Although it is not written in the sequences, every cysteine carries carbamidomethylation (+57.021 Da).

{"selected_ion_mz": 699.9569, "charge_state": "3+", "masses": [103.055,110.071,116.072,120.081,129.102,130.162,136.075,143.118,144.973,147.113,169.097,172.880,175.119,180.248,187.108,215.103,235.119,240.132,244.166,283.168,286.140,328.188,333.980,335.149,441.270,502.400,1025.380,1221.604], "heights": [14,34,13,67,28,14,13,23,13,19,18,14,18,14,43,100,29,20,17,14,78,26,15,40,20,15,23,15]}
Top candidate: VDAVFFCPHTAADGCDCR, probability 90%
Calculated mass: 2096.8503 Da; Share of listed intensity explained: 57%; From protein: D,D-heptose 1,7-bisphosphate phosphatase (gmhB, Q0KEA1); Organism: Cupriavidus necator; Precursor neutral mass: 2096.849 Da; Residues whose order the peaks leave open: V1-D2, V4-H9, T10-D16
Labelled peaks:
- 110.071: H immonium
- 120.081: F immonium
- 175.119: y1
- 187.108: a2
- 215.103: b2
- 235.119: int PH
- 286.140: b3
- 335.149: y2
- 1025.380: y9

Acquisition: Sample origin: Cupriavidus necator H16. Sample conditions: strain: Re2058/pCB113 (derived from H16); material: promoter pull-down eluate from crude protein extract; medium: mineral salts medium with canola oil and urea; treatment: promoter DNA pull-down. Protein cleavage by trypsin. Tandem mass spectra were obtained on Q Exactive HF. Where isotope peaks gave a fragment's charge, it was converted to its singly charged m/z.